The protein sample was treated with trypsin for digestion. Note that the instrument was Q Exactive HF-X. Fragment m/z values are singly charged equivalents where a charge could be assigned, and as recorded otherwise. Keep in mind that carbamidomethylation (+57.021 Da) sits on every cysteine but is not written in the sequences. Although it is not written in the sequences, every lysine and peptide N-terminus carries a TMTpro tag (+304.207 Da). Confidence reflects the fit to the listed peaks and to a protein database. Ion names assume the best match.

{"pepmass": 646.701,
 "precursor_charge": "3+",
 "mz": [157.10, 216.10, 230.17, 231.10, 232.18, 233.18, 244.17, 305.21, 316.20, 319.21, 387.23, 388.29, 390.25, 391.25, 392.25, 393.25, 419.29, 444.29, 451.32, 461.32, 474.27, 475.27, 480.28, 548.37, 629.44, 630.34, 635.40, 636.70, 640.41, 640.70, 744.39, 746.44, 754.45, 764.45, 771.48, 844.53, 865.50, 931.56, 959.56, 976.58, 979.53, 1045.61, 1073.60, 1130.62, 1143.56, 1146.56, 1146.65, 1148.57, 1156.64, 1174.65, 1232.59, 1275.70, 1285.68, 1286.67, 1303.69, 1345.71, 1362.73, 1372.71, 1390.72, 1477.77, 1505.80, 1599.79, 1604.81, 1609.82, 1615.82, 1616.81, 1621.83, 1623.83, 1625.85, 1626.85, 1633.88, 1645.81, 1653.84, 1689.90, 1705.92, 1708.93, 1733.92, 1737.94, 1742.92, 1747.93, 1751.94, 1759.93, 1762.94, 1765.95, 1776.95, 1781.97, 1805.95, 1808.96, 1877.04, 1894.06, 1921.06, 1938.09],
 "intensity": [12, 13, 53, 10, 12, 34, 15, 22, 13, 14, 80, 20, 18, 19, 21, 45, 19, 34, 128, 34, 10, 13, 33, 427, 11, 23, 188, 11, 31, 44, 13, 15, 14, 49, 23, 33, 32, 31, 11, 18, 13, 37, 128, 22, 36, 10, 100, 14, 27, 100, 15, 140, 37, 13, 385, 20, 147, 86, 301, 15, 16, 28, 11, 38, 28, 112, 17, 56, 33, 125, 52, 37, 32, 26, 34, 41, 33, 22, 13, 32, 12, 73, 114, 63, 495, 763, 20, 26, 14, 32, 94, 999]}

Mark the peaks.
y1 +K (451.32) | y2 +P (548.37) | y3 +S (635.40) | y4 +E (764.45) | y5 +T (865.50) | y6 +N (979.53) | y11 (1477.77) | b1 +R (461.32) | b4 +PVN (771.48) | b6 +TS (959.56) | b6(2+) (480.28) | b7 +N (1073.60) | b8 +T (1174.65) | b9 +E (1303.69) | b10 +S (1390.72) | b11(2+) +P (744.39) | y4-H2O (746.44) | y10-H2O (1362.73) | b3-NH3 (640.41) | b4-NH3 (754.45) | b8-H2O (1156.64) | b9-H2O (1285.68) | b9-NH3 (1286.67) | b10-H2O (1372.71) | a3 (629.44) | a6 (931.56) | a7 (1045.61) | a8 (1146.65) | a9 (1275.70) | precursor-H2O(3+) (640.70) | precursor (1938.09) | intact tag (305.21)

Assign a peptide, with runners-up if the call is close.
RPVNTSNTESPK
How sure: 99%

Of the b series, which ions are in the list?
b1, b4, b6, b7, b8, b9, b10 and b11.